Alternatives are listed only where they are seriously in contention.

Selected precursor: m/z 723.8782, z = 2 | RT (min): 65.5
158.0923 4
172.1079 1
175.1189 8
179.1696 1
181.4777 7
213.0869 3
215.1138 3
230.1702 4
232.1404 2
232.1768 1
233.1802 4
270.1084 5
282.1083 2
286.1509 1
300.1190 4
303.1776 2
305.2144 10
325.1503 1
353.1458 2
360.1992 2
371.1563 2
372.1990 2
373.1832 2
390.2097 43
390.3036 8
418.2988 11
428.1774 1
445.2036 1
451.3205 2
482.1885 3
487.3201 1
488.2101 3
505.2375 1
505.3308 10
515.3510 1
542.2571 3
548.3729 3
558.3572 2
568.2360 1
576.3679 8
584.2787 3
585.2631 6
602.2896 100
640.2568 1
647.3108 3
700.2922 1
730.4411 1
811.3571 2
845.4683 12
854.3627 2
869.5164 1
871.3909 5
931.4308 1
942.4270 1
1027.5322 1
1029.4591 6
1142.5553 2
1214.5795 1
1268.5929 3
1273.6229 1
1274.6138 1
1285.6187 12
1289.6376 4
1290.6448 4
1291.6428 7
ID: [+304.2071]-ISAPGDPDSAGR, probability 0.99
Elemental formula: C54[13C]7H100N16[15N]2O22
Calculated mass: 1445.7435 Da
Mass error: -1.1 ppm
Explained intensity: 79%
Bonds covered: 10 of 11
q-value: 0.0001
From protein: Transmembrane protein with metallophosphoesterase domain (Tmppe, D3Z286)
Location: 307-318
Taxon: Mus musculus
Fragment assignments:
y6: 602.2896
y4: 390.2097
b6: 845.4683
b1: 418.2988
whole tag: 305.2144
b2: 505.3308
y1: 175.1189
a1: 390.3036
b3: 576.3679
y6-17: 585.2631
y11: 1029.4591
y9: 871.3909
PGD internal: 270.1084
PDS internal: 300.1190
y1-17: 158.0923
a3: 548.3729
DP internal: 213.0869
y2-17: 215.1138
PGDPD internal: 482.1885
y6-18: 584.2787
y5-17: 488.2101
PDSA internal: 371.1563
y9-17: 854.3627
b3-18: 558.3572
y4-17: 373.1832
PDS-18 internal: 282.1083
y3: 303.1776
y2: 232.1404
y4-18: 372.1990
b2-18: 487.3201
y3-17: 286.1509
y10: 942.4270
PDSAG internal: 428.1774
y7-17: 700.2922
b5: 730.4411
y5: 505.2375

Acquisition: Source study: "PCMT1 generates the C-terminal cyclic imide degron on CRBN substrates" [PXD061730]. Species listed for the study: Homo sapiens and Mus musculus. Sample details: run type: fraction series; material: hippocampus; tmt channels: wild type and Crbn knockout mice (4 each); fraction: 14. Proteins were proteolysed with trypsin. Data were collected with HCD fragmentation on Orbitrap Eclipse.